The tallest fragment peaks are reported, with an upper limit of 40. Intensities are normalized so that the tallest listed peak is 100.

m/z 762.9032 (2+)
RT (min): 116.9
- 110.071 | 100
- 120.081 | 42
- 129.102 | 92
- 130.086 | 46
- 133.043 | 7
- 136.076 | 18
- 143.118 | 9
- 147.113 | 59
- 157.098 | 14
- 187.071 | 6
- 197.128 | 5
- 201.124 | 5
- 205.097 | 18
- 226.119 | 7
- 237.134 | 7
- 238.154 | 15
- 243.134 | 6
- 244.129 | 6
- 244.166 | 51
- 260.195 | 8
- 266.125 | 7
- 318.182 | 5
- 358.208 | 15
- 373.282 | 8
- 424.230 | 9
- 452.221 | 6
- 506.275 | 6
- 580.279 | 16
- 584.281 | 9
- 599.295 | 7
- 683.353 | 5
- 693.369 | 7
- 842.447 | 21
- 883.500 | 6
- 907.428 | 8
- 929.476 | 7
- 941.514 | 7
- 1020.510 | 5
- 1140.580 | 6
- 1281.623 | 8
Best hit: GFLEHVSHLFNPK
Confidence: very high, 99%
Alternatives: -
Elemental formula: C72H105N19O18 | Calculated monoisotopic mass: 1523.7885 Da | Mass error: +2.2 ppm | Explained intensity: 73% | Bond coverage: 9 of 12 | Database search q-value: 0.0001 | Source protein: Membrane protein insertase YidC (yidC, A0AAW8XHL2) | Measured neutral mass: 1523.792 Da | Residues whose order the peaks leave open: G1-F2, E4-H5, S7-H8
What each peak is:
147.113,y1 +K
244.166,y2 +P
358.208,y3 +N
842.447,y7
941.514,y8 +V
205.097,b2 +GF
318.182,b3 +L
584.281,b5 +EH
683.353,b6 +V
907.428,b8 +SH
1020.510,b9 +L
1281.623,b11 +FN
129.102,y1-H2O
130.086,y1-NH3
237.134,internal-HV
243.134,internal-LE
110.071,imm(H)
120.081,imm(F)

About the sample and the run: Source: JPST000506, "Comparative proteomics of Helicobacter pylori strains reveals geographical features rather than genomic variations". Sample conditions: organism: Helicobacter pylori. Proteins were subjected to digestion with trypsin.